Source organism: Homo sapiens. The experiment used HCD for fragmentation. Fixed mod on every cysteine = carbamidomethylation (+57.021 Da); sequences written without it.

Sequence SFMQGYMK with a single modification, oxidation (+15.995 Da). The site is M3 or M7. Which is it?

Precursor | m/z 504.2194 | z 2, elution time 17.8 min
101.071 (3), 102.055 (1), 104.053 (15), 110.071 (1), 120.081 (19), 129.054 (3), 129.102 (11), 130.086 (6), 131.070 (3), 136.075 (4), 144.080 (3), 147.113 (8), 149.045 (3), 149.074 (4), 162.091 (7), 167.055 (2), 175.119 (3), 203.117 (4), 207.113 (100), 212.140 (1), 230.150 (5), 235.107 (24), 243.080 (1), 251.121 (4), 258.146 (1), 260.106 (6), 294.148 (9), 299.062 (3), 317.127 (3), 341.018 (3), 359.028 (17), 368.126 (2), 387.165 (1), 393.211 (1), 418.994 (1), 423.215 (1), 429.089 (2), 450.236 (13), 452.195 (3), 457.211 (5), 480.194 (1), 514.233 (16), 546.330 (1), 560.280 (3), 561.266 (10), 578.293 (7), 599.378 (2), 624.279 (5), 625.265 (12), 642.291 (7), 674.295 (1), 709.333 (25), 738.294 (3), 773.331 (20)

SFMQGYM[Oxidation]K, with M7 as the site. M7 accounts for y2+ at 294.148, y4+ at 514.233 and y5+ at 642.291, which M3 cannot do.

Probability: 99%
Fragment assignments: 101.071 (imm(Q)), 104.053 (imm(M)), 120.081 (imm(F)), 129.102 (y1-H2O+), 130.086 (y1-NH3+), 136.075 (imm(Y)), 147.113 (y1+), 207.113 (a2+), 230.150 (y2-CH4SO+), 235.107 (b2+), 260.106 (internal MQ), 294.148 (y2+), 317.127 (internal MQG), 368.126 (internal GYM[Oxidation]), 387.165 (y6++), 393.211 (y3-CH4SO+), 450.236 (y4-CH4SO+), 452.195 (y7-NH3++), 457.211 (y3+), 480.194 (internal MQGY), 514.233 (y4+), 578.293 (y5-CH4SO+), 625.265 (y5-NH3+), 642.291 (y5+), 709.333 (y6-CH4SO+), 773.331 (y6+)